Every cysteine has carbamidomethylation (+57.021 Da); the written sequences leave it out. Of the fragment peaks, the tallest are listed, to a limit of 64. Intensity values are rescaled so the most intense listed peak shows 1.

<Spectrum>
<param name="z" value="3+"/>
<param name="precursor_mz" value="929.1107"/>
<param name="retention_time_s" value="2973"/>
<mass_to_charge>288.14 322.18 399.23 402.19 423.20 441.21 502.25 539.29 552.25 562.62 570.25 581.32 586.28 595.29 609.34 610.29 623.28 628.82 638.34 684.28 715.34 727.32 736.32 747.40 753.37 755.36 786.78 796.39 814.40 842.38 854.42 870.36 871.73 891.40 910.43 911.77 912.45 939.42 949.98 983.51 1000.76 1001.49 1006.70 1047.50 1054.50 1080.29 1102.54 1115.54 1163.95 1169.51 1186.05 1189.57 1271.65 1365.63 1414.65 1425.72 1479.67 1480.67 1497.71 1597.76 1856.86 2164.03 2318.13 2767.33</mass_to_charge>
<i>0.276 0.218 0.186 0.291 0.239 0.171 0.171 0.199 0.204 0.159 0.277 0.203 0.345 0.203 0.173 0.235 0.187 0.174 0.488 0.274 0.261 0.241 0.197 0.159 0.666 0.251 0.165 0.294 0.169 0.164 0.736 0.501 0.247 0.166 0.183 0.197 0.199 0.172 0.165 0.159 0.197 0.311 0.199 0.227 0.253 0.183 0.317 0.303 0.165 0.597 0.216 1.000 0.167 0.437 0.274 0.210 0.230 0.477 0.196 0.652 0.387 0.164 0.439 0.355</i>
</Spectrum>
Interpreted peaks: 638.34 is y6; 753.37 is y7; 854.42 is y8; 1001.49 is y9; 1102.54 is y10; 1189.57 is y11; 595.29 is y11²⁺; 570.25 is b5; 870.36 is b8; 1054.50 is b10; 1169.51 is b11; 1497.71 is b14; 586.28 is y11-H2O²⁺; 949.98 is y18-NH3²⁺; 288.14 is b3-H2O; 552.25 is b5-H2O; 1365.63 is b13-H2O; 1479.67 is b14-H2O; 1480.67 is b14-NH3
Suggested sequence: GTFYTDGQALDITNVSTFTDGYAVTK (0.90)
Calculated monoisotopic mass: 2784.3130 Da
Precursor error: -1.0 ppm
Explained intensity: 43%
Bonds covered: 11 of 25
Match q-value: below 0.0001
Protein: RagB/SusD domain protein (Fjoh_1406, A5FK32)
Taxon: Flavobacterium johnsoniae

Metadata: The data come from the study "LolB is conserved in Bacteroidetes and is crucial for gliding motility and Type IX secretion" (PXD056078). The sample was sourced from Flavobacterium johnsoniae. enzyme=trypsin. Source instrument: timsTOF Pro.